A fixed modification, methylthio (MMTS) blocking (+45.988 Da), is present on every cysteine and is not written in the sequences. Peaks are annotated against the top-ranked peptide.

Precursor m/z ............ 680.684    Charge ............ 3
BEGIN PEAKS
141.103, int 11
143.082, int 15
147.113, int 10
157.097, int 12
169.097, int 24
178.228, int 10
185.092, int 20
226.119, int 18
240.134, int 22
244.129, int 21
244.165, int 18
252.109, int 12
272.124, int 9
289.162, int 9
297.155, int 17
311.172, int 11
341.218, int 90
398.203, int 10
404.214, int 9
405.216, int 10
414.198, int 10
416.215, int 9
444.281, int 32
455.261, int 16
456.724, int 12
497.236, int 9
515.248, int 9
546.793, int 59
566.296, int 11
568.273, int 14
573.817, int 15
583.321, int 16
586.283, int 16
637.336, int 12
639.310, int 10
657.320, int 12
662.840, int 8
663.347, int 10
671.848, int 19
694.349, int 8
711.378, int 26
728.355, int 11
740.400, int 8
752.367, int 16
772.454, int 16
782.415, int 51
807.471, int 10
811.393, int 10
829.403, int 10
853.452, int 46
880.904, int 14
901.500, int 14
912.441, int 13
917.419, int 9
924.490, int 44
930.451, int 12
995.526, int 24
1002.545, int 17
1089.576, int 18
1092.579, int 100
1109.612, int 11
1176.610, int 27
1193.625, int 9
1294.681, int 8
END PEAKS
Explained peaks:
mz,ion
147.113,y1
244.165,y2
341.218,y3
455.261,y4
583.321,y5
711.378,y6
782.415,y7
853.452,y8
924.490,y9
995.526,y10
1092.579,y11
546.793,y11++
1193.625,y12
1294.681,y13
143.082,b2
244.129,b3
416.215,b5
566.296,y5-NH3
694.349,y6-NH3
1176.610,y12-NH3
226.119,b3-H2O
297.155,b4-H2O
398.203,b5-H2O
586.283,b7-H2O
657.320,b8-H2O
728.355,b9-H2O
829.403,b10-H2O
930.451,b11-H2O
141.103,internal PA-CO
169.097,internal PA
240.134,internal PAA
311.172,internal PAAA
Match: AATATSTAATTPAAAAQQNPPK
Probability correct: 0.99
Modified residues: none
Formula: C85H142N26O32
Bond coverage: 16 of 21
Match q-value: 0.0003
Source protein: F-box-like/WD repeat-containing protein TBL1X (Tbl1x, Q9QXE7)
Location: 118-139
Protein's organism: Mus musculus
Precursor neutral mass: 2039.030 Da
Termini: one end was not made by the enzyme
Order taken from the database: A4-T5, S6-A9

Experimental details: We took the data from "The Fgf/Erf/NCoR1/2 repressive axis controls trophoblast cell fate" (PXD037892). This sample is of Mus musculus origin. Enzyme: trypsin. MS2 fragmentation method: HCD.